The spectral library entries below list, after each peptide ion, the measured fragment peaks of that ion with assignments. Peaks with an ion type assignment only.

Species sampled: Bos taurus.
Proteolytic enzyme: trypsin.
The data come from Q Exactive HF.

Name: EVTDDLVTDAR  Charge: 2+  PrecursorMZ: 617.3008
86.097 62 L/I immonium
175.118 30 y1
201.123 100 a2
229.119 29 b2
246.156 89 y2
312.155 48 b3-H2O
462.227 52 y4
561.295 62 y5
674.382 29 y6
789.412 44 y7
904.430 40 y8
1005.491 65 y9
Estimated confidence: 99%

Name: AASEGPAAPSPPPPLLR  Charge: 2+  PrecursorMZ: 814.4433
169.097 3 int(PA)
175.120 6 y1
226.119 5 int(GPA)
240.134 5 int(PAA)
274.104 4 int(SEG)
297.157 7 int(GPAA)
487.294 3 y9^2
495.217 7 b6-H2O
513.230 4 b6
566.256 8 b7-H2O
584.269 9 b7
595.389 5 y5
637.294 6 b8-H2O
655.303 9 b8
692.441 4 y6
789.496 16 y7
876.515 5 y8
973.581 100 y9
1044.622 11 y10
1212.710 6 y12
Estimated confidence: 99%

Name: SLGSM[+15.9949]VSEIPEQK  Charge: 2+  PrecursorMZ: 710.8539
101.071 5 Q immonium
129.102 13 y1-H2O
147.113 15 y1
173.128 49 a2
201.124 17 b2
258.144 16 b3
275.171 14 y2
292.096 13 int(GSM[+15.9949])
355.159 12 int(PEQ)
474.201 7 b5-H2O
501.267 100 y4
573.269 7 b6-H2O
601.789 7 y11-H2O^2
614.350 9 y5
830.423 31 y7
929.490 20 y8
Estimated confidence: 99%

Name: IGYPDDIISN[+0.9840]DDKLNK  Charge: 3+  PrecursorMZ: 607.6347
129.102 13 y1-H2O
130.086 3 y1-NH3
136.076 100 Y immonium
143.118 4 a2
147.112 6 y1
171.113 11 b2
173.128 4 int(IS-CO)
201.123 5 int(IS)
213.087 9 int(PD)
244.128 6 y2-NH3
261.156 8 y2
328.114 40 int(PDD)
334.176 4 b3
344.144 3 int(DDI)
374.241 6 y3
424.210 3 y7^2
441.198 26 int(PDDI)
467.728 6 y8^2
496.578 8 y13^3
502.334 6 y4
524.265 3 y9^2
554.285 9 int(PDDII)
617.362 7 y5
641.318 3 int(PDDIIS)
643.270 3 b6-H2O
661.280 10 b6
732.385 11 y6
735.363 5 y13-H2O^2
744.365 31 y13^2
756.350 4 b7-H2O
774.364 5 b7
825.896 4 y14^2
847.415 16 y7
854.415 5 y15^2
916.437 5 y8-H2O
917.420 5 y8-NH3
934.447 44 y8
1047.532 18 y9
1160.618 3 y10
Estimated confidence: 99%

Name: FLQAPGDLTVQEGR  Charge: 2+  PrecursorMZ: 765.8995
120.081 32 F immonium
155.083 8 int(PG)
158.092 8 y1-NH3
172.109 7 int(QA-CO)
175.119 100 y1
200.104 7 int(QA)
228.136 9 int(VQ)
233.165 19 a2
389.216 25 b3
489.237 9 y4
536.277 10 y10^2
689.358 10 y6
802.445 13 y7
1071.545 89 y10
1142.572 27 y11
1270.641 9 y12
Estimated confidence: 99%